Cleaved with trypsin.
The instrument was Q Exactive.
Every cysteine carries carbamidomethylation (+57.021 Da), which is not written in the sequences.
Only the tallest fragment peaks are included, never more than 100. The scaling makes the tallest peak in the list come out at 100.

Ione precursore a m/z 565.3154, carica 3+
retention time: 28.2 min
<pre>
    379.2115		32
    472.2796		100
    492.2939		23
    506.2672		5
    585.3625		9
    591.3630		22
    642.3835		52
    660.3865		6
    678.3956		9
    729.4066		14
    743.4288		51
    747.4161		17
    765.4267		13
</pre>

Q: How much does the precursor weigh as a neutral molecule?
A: 1692.924 Da [(m/z − 1.00728) × 3].

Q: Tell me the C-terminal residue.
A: Residue: lysine (K).

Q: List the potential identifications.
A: IQHIVSSWTGIPVEK (0.99)

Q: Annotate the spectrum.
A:
b3 379.2115
y4 472.2796
b4 492.2939
y5 585.3625
b5 591.3630
y6 642.3835
b6-18 660.3865
b6 678.3956
y7 743.4288
b7-18 747.4161
b7 765.4267